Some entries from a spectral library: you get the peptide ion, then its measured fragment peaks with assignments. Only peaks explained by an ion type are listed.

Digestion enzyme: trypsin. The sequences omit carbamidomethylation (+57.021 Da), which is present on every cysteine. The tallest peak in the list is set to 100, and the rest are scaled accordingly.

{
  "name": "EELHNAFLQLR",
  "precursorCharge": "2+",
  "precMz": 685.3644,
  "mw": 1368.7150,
  "data": [[101.071, 22, "imm. Q"], [102.055, 15, "a1"], [110.071, 100, "imm. H"], [120.081, 20, "imm. F"], [158.092, 4, "y1-NH3"], [175.119, 20, "y1"], [231.097, 4, "a2"], [241.081, 4, "b2-H2O"], [251.150, 14, "internal LH"], [252.109, 5, "internal HN"], [259.093, 18, "b2"], [416.260, 4, "y3"], [529.346, 6, "y4"], [676.411, 15, "y5"], [747.450, 27, "y6"], [861.498, 55, "y7"], [998.551, 13, "y8"], [999.558, 13, "y8 isotope"]]
}
Confidence: near certain, 99%

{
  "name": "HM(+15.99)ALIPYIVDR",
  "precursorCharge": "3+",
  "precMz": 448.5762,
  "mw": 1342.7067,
  "data": [[104.053, 32, "imm. M"], [110.071, 96, "imm. H"], [136.076, 34, "imm. Y"], [158.092, 9, "y1-NH3"], [175.119, 93, "y1"], [185.165, 19, "internal IV-CO"], [211.143, 5, "internal IP"], [213.160, 7, "internal IV"], [219.080, 7, "internal M(+15.99)A"], [221.103, 20, "b2-CH4SO"], [233.128, 60, "internal PY-CO"], [261.124, 31, "internal PY"], [273.119, 8, "y2-NH3"], [285.101, 51, "b2"], [290.145, 7, "y2"], [292.141, 17, "b3-CH4SO"], [332.162, 5, "internal M(+15.99)AL"], [338.128, 14, "b3-H2O"], [356.139, 59, "b3"], [372.187, 7, "y3-NH3"], [374.208, 9, "internal IPY"], [389.213, 60, "y3"], [405.225, 7, "b4-CH4SO"], [441.227, 26, "a4"], [469.223, 100, "b4"], [502.298, 98, "y4"], [518.307, 15, "b5-CH4SO"], [554.313, 16, "a5"], [582.307, 71, "b5"], [665.361, 79, "y5"], [762.415, 57, "y6"]]
}
Confidence: near certain, 99%

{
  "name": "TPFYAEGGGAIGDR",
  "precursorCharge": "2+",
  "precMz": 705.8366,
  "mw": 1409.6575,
  "data": [[120.081, 100, "imm. F"], [136.076, 30, "imm. Y"], [158.092, 5, "y1-NH3"], [171.113, 30, "a2"], [175.119, 29, "y1"], [199.108, 32, "b2"], [217.133, 24, "internal PF-CO"], [245.128, 17, "internal PF"], [283.143, 8, "internal FY-CO"], [311.137, 6, "internal FY"], [328.167, 8, "b3-H2O"], [346.176, 31, "b3"], [347.174, 6, "y3"], [408.193, 7, "internal PFY"], [460.247, 4, "y4"], [479.228, 6, "internal PFYA"], [481.242, 9, "a4"], [509.232, 6, "b4"], [645.328, 8, "y7"], [702.352, 64, "y8"], [831.393, 43, "y9"], [902.428, 67, "y10"], [1065.497, 54, "y11"], [1212.570, 26, "y12"]]
}
Confidence: near certain, 99%

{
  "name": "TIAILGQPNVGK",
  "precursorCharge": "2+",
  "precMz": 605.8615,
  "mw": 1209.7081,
  "data": [[84.044, 7, "imm. Q-NH3"], [84.081, 8, "imm. K-NH3"], [86.096, 50, "imm. L/I"], [101.071, 16, "imm. Q"], [129.102, 6, "y1-H2O"], [130.086, 2, "y1-NH3"], [143.118, 2, "internal LG-CO"], [147.113, 5, "y1"], [157.134, 21, "internal IA-CO"], [171.113, 6, "internal LG"], [185.128, 12, "internal IA"], [187.144, 100, "a2"], [197.129, 8, "b2-H2O"], [204.134, 8, "y2"], [212.102, 8, "internal PN"], [215.139, 57, "b2"], [227.175, 2, "internal IL"], [268.164, 2, "b3-H2O"], [286.176, 53, "b3"], [298.213, 4, "internal IAI"], [299.171, 3, "internal LGQ"], [303.203, 6, "y3"], [311.171, 10, "internal PNV"], [371.265, 6, "a4"], [381.250, 5, "b4-H2O"], [399.260, 11, "b4"], [497.274, 6, "y5-NH3"], [514.298, 51, "y5"], [699.379, 33, "y7"], [812.464, 26, "y8"], [925.538, 6, "y9"], [996.585, 18, "y10"]]
}
Confidence: near certain, 99%